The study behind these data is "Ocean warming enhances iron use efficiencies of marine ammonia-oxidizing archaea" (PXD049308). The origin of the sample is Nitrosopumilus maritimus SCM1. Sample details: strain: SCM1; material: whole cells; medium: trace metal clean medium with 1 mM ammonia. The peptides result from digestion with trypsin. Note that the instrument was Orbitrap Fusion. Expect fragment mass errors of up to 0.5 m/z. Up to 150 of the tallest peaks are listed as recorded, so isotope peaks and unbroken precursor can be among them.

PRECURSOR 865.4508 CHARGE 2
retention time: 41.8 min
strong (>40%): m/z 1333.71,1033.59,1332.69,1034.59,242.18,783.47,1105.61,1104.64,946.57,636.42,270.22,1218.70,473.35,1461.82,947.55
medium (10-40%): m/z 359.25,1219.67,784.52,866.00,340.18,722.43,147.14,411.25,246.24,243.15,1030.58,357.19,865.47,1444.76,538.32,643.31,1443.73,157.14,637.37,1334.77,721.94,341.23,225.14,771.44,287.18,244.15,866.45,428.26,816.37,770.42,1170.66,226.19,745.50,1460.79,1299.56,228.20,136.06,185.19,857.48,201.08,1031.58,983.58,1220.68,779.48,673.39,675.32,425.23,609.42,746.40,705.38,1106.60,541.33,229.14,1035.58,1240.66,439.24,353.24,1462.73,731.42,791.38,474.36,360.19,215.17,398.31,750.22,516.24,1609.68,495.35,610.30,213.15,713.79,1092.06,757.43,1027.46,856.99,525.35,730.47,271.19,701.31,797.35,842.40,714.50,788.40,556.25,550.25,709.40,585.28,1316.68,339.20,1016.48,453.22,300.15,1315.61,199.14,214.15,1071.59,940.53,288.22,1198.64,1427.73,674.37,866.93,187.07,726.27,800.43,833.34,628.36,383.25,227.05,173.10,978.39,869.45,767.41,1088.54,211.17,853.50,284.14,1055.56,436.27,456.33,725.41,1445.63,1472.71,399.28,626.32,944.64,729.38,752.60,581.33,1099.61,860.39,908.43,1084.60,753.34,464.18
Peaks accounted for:
* 147.14 = y1 +K
* 246.24 = y2 +V
* 359.25 = y3 +L
* 473.35 = y4 +N
* 636.42 = y5 +Y
* 783.47 = y6 +F
* 946.57 = y7 +Y
* 1033.59 = y8 +S
* 1104.64 = y9 +A
* 1218.70 = y10 +N
* 1332.69 = y11 +N
* 1460.79 = y12 +Q
* 157.14 = b2 +GV
* 270.22 = b3 +I
* 398.31 = b4 +Q
* 626.32 = b6 +NN
* 228.20 = y2-H2O
* 456.33 = y4-NH3
* 1443.73 = y12-NH3
* 495.35 = b5-NH3
* 609.42 = b6-NH3
* 767.41 = b8-NH3
* 242.18 = a3
* 136.06 = imm(Y)
* 360.19 = y3 iso1
* 474.36 = y4 iso1
* 637.37 = y5 iso1
* 1219.67 = y10 iso1
* 1444.76 = y12-NH3 iso1
ID: GVIQNNASYFYNLVK
Estimated confidence: 99%
Mass error: +2.0 ppm
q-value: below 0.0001
Protein match: PfkB domain protein (Nmar_0922, A9A2A7)
Position in protein: 271-285
Protein's organism: Nitrosopumilus maritimus